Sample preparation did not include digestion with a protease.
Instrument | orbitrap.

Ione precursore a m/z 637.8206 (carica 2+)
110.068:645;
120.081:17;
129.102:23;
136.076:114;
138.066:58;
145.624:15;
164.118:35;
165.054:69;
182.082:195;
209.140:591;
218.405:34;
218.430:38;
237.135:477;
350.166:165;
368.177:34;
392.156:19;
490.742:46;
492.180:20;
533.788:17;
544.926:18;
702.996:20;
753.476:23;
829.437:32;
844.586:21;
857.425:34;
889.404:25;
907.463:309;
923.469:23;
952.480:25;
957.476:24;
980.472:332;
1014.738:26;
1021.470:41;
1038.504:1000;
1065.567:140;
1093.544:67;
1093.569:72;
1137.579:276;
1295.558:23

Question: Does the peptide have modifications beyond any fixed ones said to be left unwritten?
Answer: Modifications to report: none.

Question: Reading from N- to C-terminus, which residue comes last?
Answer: The residue is tyrosine (Y).

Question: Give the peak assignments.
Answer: 182.082 (y(1)+ +Y) | 907.463 (y(9)+) | 1038.504 (y(10)+ +M) | 1137.579 (y(11)+ +V) | 237.135 (b(2)+ +HV) | 368.177 (b(3)+ +M) | 923.469 (b(9)+) | 980.472 (b(10)+ +G) | 490.742 (b(10)++) | 1093.569 (b(11)+ +I) | 1021.470 (y(10)-NH3+) | 350.166 (b(3)-H2O+) | 209.140 (a(2)+) | 952.480 (a(10)+) | 1065.567 (a(11)+) | 136.076 (Y immonium)

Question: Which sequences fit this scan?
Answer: HVMPRGSGTGIY
Chance of being right: 99%

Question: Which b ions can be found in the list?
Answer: b2, b3, b9, b10 and b11.

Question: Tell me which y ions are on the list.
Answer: y1, y9, y10 and y11.

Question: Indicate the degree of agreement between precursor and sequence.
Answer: Calculated m/z: 637.8191; error: +2.3 ppm.

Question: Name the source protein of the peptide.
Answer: 5'-3' exoribonuclease 2 (XRN2, Q9H0D6), residues 820 to 831.